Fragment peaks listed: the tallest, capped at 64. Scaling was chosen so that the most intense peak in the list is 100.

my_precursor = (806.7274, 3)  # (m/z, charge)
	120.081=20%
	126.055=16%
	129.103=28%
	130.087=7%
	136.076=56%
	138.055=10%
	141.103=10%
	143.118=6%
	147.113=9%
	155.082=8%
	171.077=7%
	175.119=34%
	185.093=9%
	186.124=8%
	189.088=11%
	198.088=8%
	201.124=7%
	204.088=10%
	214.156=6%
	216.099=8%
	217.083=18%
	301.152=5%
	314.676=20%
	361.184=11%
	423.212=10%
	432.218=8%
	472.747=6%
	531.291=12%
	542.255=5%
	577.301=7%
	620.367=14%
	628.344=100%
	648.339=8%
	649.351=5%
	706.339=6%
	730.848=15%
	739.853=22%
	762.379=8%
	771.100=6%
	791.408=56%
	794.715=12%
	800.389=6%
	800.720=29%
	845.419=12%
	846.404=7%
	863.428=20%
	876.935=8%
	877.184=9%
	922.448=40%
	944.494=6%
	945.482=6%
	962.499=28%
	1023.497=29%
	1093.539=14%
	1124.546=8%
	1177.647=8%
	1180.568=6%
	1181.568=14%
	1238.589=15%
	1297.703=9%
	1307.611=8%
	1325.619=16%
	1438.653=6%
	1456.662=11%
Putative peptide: (+57.02)-KDLYANTVMSGGTTMYPGIADR (prob. 0.80)
Measured neutral mass: 2417.160 Da
Assignments: 136.08 (Y immonium), 155.08 (internal PG), 175.12 (y1), 186.12 (b1), 198.09 (internal NT-H2O), 201.12 (internal TV), 216.10 (internal NT), 301.15 (b2), 314.68 (y6²⁺), 361.18 (y3), 423.21 (b7-H2O²⁺), 432.22 (b7²⁺), 472.75 (b8-H2O²⁺), 531.29 (y5), 577.30 (b4), 628.34 (y6), 648.34 (b5), 739.85 (b14-H2O²⁺), 762.38 (b6), 791.41 (y7), 800.72 (parent-H2O³⁺), 845.42 (b7-H2O), 846.40 (b7-NH3), 863.43 (b7), 922.45 (y8), 944.49 (b8-H2O), 962.50 (b8), 1023.50 (y9), 1093.54 (b9), 1124.55 (y10), 1180.57 (b10), 1181.57 (y11), 1238.59 (y12), 1307.61 (y13-H2O), 1325.62 (y13), 1438.65 (y14-H2O), 1456.66 (y14)

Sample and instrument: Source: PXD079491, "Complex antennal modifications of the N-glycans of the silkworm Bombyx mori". The sample derives from Bombyx mori. Sample details: extract: HILIC glycopeptide enrichment, trypsin in-solution digest. Digestion: trypsin. Which instrument and fragmentation? Q Exactive HF and HCD.